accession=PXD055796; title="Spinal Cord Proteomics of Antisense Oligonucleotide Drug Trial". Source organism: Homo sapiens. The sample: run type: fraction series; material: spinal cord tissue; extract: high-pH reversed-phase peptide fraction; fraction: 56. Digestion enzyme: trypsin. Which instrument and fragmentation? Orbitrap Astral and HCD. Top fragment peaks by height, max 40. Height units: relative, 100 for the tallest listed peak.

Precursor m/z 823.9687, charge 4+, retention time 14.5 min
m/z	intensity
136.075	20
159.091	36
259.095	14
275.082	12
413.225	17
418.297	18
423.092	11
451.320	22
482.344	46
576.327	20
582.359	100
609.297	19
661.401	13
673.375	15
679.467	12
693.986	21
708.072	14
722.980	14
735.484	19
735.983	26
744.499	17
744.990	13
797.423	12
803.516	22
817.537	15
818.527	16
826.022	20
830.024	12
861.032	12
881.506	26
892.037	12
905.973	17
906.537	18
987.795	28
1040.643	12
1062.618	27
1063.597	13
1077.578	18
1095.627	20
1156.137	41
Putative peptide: (tmtpro)-LLK(tmtpro)PGGVLTYC(cam)NLTSWGELMK(tmtpro)
Match confidence: 0.90
Calculated mass: 3291.8545 Da | Share of listed intensity explained: 43% | Bond coverage: 7 of 20 | Source protein: Guanidinoacetate N-methyltransferase (GAMT, Q14353) | Precursor neutral mass: 3291.846 Da
Peak annotations:
136.08 → immonium Y
159.09 → immonium W
275.08 → int. C(cam)N
418.30 → b1
451.32 → y1
482.34 → b3++
582.36 → y2
735.48 → b9-H2O++
735.98 → b9-NH3++
744.50 → b9++
826.02 → b10++
881.51 → y5